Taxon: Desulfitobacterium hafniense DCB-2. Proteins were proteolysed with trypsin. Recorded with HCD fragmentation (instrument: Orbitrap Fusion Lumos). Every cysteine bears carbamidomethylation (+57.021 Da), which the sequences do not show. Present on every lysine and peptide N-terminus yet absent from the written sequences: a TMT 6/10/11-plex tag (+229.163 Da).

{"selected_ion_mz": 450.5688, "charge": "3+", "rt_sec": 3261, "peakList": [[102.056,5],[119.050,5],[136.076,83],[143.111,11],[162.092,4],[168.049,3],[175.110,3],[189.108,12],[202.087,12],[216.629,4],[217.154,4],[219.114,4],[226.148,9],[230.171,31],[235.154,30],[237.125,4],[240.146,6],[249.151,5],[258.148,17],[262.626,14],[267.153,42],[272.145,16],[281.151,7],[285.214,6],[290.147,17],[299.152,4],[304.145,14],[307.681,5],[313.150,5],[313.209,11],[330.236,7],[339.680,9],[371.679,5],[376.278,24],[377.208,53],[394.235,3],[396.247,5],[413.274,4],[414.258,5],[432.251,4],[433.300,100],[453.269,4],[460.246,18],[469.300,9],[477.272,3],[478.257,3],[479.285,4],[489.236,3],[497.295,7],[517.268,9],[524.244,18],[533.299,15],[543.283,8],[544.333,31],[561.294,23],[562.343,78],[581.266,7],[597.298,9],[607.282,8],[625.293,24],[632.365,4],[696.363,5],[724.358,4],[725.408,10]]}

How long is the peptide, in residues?
7 amino acid residues.

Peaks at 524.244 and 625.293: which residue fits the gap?
A residue mass of 101.048, that of threonine (T), matches the observed gap of 101.049.

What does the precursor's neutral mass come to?
It comes to 1348.685 Da, via (m/z − 1.00728) × 3.

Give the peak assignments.
376.278 y(1), 433.300 y(2), 217.154 y(2) 2+, 562.343 y(3), 725.408 y(4), 377.208 b(1), 524.244 b(2), 625.293 b(3), 544.333 y(3)-H2O, 460.246 b(2)-CH4SO, 561.294 b(3)-CH4SO, 607.282 b(3)-H2O, 724.358 b(4)-CH4SO, 597.298 a(3), 102.056 imm(E), 136.076 imm(Y), 230.171 tag ion

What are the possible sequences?
M(ox)M(ox)TYEGK
Certainty: 99%

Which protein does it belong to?
6,7-dimethyl-8-ribityllumazine synthase (ribH, B8FXB6), residues 1 to 7.

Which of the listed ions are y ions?
y1, y2, y3 and y4.

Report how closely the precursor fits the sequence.
m/z calculated: 450.5664. Resulting error: +5.4 ppm.

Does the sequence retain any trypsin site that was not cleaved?
No, none.